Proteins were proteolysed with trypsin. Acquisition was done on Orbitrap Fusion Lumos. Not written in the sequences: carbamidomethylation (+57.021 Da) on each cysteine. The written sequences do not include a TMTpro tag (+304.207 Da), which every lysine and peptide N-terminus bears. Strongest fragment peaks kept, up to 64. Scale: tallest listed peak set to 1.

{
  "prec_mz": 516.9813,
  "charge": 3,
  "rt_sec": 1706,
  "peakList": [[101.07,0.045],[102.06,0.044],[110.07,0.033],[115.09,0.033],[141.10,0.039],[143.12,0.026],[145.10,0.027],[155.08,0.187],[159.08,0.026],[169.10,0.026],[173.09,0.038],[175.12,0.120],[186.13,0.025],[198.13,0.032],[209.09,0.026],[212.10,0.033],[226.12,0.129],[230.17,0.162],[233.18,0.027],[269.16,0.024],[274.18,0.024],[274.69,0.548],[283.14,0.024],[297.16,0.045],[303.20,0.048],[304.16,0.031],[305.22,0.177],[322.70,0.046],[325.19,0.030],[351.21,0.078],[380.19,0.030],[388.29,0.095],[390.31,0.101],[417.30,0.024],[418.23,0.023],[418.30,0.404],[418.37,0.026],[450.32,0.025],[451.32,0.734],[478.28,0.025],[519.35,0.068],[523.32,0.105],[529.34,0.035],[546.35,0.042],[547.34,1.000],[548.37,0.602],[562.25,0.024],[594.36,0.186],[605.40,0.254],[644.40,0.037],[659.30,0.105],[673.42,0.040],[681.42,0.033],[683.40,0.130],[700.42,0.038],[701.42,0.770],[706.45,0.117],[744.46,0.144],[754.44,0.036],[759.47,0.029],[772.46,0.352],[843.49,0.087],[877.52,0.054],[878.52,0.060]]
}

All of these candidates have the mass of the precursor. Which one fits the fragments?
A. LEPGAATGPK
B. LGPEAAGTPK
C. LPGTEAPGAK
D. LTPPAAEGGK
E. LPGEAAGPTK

Option A, LEPGAATGPK. The counts of b and y ions that match are 12 for A, 8 for B, 3 for C, 3 for D and 6 for E.

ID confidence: confident, 99%
Annotation:
- 451.32: y1
- 548.37: y2
- 274.69: y2 2+
- 605.40: y3
- 303.20: y3 2+
- 706.45: y4
- 418.30: b1
- 547.34: b2
- 644.40: b3
- 701.42: b4
- 772.46: b5
- 843.49: b6
- 759.47: y5-H2O
- 529.34: b2-H2O
- 683.40: b4-H2O
- 754.44: b5-H2O
- 390.31: a1
- 519.35: a2
- 673.42: a4
- 744.46: a5
- 145.10: internal AT-CO
- 155.08: internal PG
- 159.08: internal TG
- 173.09: internal AT
- 226.12: internal PGA
- 297.16: internal PGAA
- 102.06: Imm-E
- 305.22: whole tag